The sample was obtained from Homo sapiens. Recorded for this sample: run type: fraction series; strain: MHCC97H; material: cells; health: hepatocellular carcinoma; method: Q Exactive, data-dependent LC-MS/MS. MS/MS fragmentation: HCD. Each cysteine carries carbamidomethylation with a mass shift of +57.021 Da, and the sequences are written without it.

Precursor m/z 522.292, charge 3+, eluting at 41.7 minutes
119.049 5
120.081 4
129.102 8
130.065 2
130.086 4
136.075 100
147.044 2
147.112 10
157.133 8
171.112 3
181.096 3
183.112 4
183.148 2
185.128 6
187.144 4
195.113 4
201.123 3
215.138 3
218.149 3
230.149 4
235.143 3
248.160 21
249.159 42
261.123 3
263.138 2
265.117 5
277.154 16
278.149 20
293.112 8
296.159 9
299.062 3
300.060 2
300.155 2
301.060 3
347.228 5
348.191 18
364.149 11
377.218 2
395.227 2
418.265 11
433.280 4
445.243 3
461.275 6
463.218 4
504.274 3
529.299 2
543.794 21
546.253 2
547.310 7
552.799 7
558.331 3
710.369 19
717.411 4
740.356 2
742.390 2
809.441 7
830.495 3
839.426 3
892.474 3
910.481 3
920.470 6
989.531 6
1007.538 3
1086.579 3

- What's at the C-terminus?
  K (lysine).

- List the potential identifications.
  YLALPPTVYEAVTK
Estimated probability: 99%

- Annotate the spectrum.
  m/z 129.102: y1-H2O
m/z 130.086: y1-NH3
m/z 136.075: Imm-Y
m/z 147.112: y1
m/z 157.133: internal-LA-CO
m/z 171.112: internal-AV
m/z 185.128: internal-LA
m/z 195.113: internal-PP
m/z 201.123: y4-NH3++
m/z 230.149: y2-H2O
m/z 235.143: internal-VY-CO
m/z 248.160: y2
m/z 249.159: a2
m/z 263.138: internal-VY
m/z 265.117: internal-YE-CO
m/z 277.154: b2
m/z 278.149: internal-PPT-H2O
m/z 293.112: internal-YE
m/z 296.159: internal-PPT
m/z 300.155: internal-EAV
m/z 347.228: y3
m/z 348.191: b3
m/z 364.149: internal-YEA
m/z 395.227: internal-PPTV
m/z 418.265: y4
m/z 433.280: a4
m/z 461.275: b4
m/z 463.218: internal-VYEA
m/z 504.274: y9++
m/z 529.299: y5-H2O
m/z 543.794: y10-H2O++
m/z 547.310: y5
m/z 552.799: y10++
m/z 558.331: b5
m/z 710.369: y6
m/z 809.441: y7
m/z 892.474: y8-H2O
m/z 910.481: y8
m/z 989.531: y9-H2O
m/z 1007.538: y9
m/z 1086.579: y10-H2O